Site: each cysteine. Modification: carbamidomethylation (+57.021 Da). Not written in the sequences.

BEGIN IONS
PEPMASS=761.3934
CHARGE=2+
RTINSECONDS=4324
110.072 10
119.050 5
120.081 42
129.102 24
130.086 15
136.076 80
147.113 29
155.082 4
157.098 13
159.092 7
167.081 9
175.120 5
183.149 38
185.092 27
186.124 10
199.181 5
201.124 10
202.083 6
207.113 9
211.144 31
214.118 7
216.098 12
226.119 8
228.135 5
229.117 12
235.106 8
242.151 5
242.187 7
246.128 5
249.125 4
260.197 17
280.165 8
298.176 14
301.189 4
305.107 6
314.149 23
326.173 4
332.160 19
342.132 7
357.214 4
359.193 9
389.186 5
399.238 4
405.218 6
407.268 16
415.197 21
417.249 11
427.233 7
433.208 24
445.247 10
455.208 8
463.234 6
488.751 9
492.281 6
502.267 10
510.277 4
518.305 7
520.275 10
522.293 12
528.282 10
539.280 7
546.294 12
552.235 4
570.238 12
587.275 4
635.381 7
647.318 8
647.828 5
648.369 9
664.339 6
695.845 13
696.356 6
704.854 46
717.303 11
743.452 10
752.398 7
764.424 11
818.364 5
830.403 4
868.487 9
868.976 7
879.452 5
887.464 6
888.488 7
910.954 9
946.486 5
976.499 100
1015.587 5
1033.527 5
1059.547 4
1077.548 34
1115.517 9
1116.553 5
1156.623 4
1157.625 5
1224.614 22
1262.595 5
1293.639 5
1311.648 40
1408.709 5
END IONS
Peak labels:
147.113,y1 +K
260.197,y2 +I
407.268,y3 +F
522.293,y4 +D
635.381,y5 +I
764.424,y6 +E
879.452,y7 +D
976.499,y8 +P
488.751,y8^2
1077.548,y9 +T
539.280,y9^2
1224.614,y10 +F
1311.648,y11 +S
1408.709,y12 +P
704.854,y12^2
211.144,b2 +LP
298.176,b3 +S
445.247,b4 +F
546.294,b5 +T
1115.517,b10
1262.595,b11 +F
129.102,y1-H2O
130.086,y1-NH3
242.187,y2-H2O
1059.547,y9-H2O
1293.639,y11-H2O
647.318,y11-H2O^2
695.845,y12-H2O^2
280.165,b3-H2O
427.233,b4-H2O
528.282,b5-H2O
183.149,a2
417.249,a4
752.398,parent-H2O^2
157.098,int(PS-CO)
167.081,int(PS-H2O)
185.092,int(PS)
201.124,int(ID-CO)
207.113,int(SF-CO)
229.117,int(ID)
235.106,int(SF)
249.125,int(FT)
314.149,int(PSF-H2O)
332.160,int(PSF)
342.132,int(PDE)
433.208,int(PSFT)
570.238,int(PDEID)
120.081,imm. F
Proposed peptide: LPSFTPDEIDFIK (99%)
Modified residues: none
Calculated monoisotopic mass: 1520.7763 Da
Error: -2.6 ppm
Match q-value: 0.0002
Protein: beta-glucosidase (PSYICH_LOCUS8469, A0A9P0GAK0)
Location: 315-327
Protein's organism: Psylliodes chrysocephalus

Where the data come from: Biological source: Psylliodes chrysocephalus. Recorded for this sample: material: whole body, adult females (pool of 4). Proteins were proteolysed with trypsin. For these measurements the instrument was Q Exactive and fragmentation was done by HCD.